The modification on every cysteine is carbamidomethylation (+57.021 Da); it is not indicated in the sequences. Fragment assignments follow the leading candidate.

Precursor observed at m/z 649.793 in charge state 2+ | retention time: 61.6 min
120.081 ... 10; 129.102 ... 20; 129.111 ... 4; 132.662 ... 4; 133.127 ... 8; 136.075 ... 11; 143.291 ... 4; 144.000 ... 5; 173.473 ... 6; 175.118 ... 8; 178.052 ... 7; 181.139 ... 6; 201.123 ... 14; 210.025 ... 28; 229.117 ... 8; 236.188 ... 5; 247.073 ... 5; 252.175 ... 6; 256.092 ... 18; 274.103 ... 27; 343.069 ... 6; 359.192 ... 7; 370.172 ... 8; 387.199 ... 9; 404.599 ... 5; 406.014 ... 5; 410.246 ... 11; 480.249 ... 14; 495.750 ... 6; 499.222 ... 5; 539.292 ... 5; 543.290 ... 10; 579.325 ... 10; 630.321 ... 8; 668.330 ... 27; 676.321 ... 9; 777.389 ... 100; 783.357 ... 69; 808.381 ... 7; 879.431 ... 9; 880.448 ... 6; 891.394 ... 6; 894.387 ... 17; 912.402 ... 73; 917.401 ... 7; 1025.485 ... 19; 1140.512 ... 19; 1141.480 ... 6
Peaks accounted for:
181.14: y1 +R[+6.0201]
252.18: y2 +A
410.25: y4 +SA
539.29: y5 +E
668.33: y6 +E
783.36: y7 +D
912.40: y8 +E
1025.49: y9 +L
1140.51: y10 +D
274.10: b3 +ASD
894.39: y8-H2O
256.09: b3-H2O
201.12: internal DL-CO
229.12: internal DL
Call: ASDLEDEESAAR[+6.0201] (confidence 99%)
PTMs: a heavy SILAC label on R12
Bonds covered: 9 of 11
Source protein: Zinc finger CCCH domain-containing protein 18 (ZC3H18, Q86VM9)
Position in protein: 45-56
Order taken from the database: A1-S2, S9-A10

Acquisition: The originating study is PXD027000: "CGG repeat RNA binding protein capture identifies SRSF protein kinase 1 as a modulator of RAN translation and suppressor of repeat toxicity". The sample was sourced from Homo sapiens. The protease here was trypsin. The instrument was Orbitrap Fusion, and the fragmentation method was HCD.